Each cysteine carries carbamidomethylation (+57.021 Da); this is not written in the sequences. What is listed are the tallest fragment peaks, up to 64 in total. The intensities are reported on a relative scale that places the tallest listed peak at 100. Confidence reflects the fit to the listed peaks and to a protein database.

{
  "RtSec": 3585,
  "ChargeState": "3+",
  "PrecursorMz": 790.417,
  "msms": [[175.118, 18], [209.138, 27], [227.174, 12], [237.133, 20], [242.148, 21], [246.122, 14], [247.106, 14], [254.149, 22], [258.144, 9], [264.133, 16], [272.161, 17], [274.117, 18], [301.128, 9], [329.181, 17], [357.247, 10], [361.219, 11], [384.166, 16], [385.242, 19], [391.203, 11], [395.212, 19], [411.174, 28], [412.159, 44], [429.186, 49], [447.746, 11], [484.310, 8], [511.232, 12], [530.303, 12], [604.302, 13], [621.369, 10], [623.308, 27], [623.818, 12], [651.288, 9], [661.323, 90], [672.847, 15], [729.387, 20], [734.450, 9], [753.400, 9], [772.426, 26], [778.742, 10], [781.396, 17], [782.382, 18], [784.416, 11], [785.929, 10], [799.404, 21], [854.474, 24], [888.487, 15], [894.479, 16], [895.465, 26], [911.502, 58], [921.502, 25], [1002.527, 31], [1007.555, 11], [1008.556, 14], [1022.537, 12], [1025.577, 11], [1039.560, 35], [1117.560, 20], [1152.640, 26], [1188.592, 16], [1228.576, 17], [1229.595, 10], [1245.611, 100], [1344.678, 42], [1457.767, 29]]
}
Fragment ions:
175.118 y1
361.219 y3
604.302 y5
661.323 y6
395.212 y7 2+
888.487 y8
1002.527 y9
1117.560 y10
1188.592 y11
1245.611 y12
623.308 y12 2+
1344.678 y13
672.847 y13 2+
1457.767 y14
729.387 y14 2+
785.929 y15 2+
921.502 y18 2+
1039.560 y20 2+
429.186 b3
799.404 b7
1025.577 b9
1228.576 y12-NH3
274.117 b2-H2O
411.174 b3-H2O
412.159 b3-NH3
511.232 b4-NH3
781.396 b7-H2O
782.382 b7-NH3
391.203 b7-H2O 2+
894.479 b8-H2O
895.465 b8-NH3
447.746 b8-H2O 2+
1007.555 b9-H2O
1008.556 b9-NH3
264.133 a2
784.416 p-H2O 3+
209.138 int. HV-CO
227.174 int. LI
237.133 int. HV
254.149 int. GTL-H2O
258.144 int. VGT
272.161 int. GTL
301.128 int. YH
385.242 int. GTLI
Rank 1: QYHVGTLILVGADNVKGNEVSR, 99%
Modified residues: none; Elemental formula: C103H169N31O33; Calculated mass: 2368.2499 Da; Bond coverage: 16 of 21; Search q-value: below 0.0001; Protein match: Plastocyanin-like domain-containing protein (NITMOv2_3660, A0A0K2GHG0); Protein positions: 880-901

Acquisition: The sample was obtained from Nitrospira moscoviensis. Proteins were proteolysed with trypsin. Instrument = Q Exactive.